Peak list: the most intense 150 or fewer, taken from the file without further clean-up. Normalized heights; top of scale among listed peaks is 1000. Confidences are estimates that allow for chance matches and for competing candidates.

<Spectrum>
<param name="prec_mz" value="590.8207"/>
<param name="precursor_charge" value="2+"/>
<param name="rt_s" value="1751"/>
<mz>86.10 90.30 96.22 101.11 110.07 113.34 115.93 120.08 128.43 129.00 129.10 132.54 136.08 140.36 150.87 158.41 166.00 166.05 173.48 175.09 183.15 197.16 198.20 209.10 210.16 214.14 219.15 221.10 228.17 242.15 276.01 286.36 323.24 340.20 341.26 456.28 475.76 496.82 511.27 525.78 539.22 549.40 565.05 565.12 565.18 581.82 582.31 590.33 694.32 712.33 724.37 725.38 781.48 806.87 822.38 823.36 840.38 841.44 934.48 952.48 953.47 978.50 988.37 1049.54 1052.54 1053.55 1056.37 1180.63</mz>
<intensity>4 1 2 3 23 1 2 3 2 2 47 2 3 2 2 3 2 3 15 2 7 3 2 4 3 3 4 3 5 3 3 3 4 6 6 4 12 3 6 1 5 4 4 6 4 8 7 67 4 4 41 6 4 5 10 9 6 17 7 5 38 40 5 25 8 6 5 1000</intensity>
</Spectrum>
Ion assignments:
Imm-L/I	86.10
a1	101.11
Imm-H	110.07
b2-18	210.16
b2	228.17
b3-18	323.24
y3	340.20
b3	341.26
precursor-18^2	581.82
precursor-17^2	582.31
y6-18	694.32
y6	712.33
y7-18	822.38
y7-17	823.36
y7	840.38
b7	841.44
y8	953.47
b8	978.50
b9	1049.54
y9	1052.54
precursor	1180.63
Best candidate: KVIQENEHAL 0.90
Chemical formula: C51H85N15O17 | Share of listed intensity explained: 79% | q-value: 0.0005 | Protein: Structural maintenance of chromosomes protein 4 (SMC4, Q9NTJ3) | Residues: 998-1007 | Species: Homo sapiens | Precursor neutral mass: 1179.627 Da | Order not shown by the fragments: E5-E7

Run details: The specimen is from Homo sapiens. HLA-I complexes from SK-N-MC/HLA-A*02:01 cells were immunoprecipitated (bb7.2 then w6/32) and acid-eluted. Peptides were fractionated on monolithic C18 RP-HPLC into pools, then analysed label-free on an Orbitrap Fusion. Conditions of this sample: run type: fraction series; strain: SK-N-MC expressing HLA-A*02:01; material: cells; health: Ewing sarcoma; treatment: untreated; extract: HLA class I peptides (bb7.2 immunoprecipitation); fraction: 3. Take into account that no protease digestion was applied to these peptides. Source instrument: Orbitrap Fusion.